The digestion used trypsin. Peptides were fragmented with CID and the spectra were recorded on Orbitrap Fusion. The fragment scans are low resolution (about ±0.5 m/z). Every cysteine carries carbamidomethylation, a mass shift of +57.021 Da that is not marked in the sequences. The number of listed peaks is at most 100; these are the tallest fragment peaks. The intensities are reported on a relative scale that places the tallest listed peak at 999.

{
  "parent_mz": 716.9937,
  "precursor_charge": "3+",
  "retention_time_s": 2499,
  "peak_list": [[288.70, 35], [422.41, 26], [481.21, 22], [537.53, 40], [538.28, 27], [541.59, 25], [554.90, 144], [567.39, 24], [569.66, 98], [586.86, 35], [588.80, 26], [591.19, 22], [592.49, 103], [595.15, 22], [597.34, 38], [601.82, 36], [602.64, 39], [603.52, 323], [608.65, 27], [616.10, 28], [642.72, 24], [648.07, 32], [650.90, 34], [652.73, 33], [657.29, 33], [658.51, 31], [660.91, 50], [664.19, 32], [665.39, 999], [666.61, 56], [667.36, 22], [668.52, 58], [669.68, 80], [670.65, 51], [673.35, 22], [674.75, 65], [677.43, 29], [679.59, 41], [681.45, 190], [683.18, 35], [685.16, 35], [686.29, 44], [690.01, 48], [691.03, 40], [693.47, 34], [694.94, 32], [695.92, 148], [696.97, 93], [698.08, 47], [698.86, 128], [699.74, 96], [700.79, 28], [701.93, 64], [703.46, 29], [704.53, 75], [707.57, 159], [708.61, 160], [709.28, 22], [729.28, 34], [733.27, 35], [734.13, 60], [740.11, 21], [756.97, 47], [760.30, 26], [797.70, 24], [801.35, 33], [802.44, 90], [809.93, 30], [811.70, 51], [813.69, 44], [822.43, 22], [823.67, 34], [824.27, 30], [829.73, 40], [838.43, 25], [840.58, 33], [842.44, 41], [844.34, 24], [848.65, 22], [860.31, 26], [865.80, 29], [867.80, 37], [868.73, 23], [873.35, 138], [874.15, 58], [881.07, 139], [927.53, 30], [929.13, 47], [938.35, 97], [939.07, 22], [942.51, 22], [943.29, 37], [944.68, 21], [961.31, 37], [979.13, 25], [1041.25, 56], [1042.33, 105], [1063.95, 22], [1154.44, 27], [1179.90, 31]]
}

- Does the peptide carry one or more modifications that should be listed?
  Yes, the peptide has oxidation on M18.

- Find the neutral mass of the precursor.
  Take the m/z, subtract 1.00728, multiply what remains by 3, and you get 2147.959 Da.

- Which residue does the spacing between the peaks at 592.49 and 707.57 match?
  Observed 115.08, residue mass 115.03, matched to aspartate (D).

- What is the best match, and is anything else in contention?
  {"LCDGDHDIDCKIDGIGAM(+15.99)K": 0.95}

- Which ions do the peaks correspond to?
  y4 422.41, y6 592.49, y7 707.57, y10++ 554.90, y16++ 881.07, y17++ 938.35, b11++ 665.39, y8-H2O 802.44, y11-H2O++ 603.52

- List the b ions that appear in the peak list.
  b11.

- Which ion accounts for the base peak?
  It is b11++ at m/z 665.39: the first 11 residues (LCDGDHDIDCK), charge 2+.

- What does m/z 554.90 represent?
  You are looking at y10++ at m/z 554.90, which corresponds to the last 10 residues (CKIDGIGAMK), charge 2+.

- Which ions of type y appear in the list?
  y4, y6, y7, y10, y16 and y17.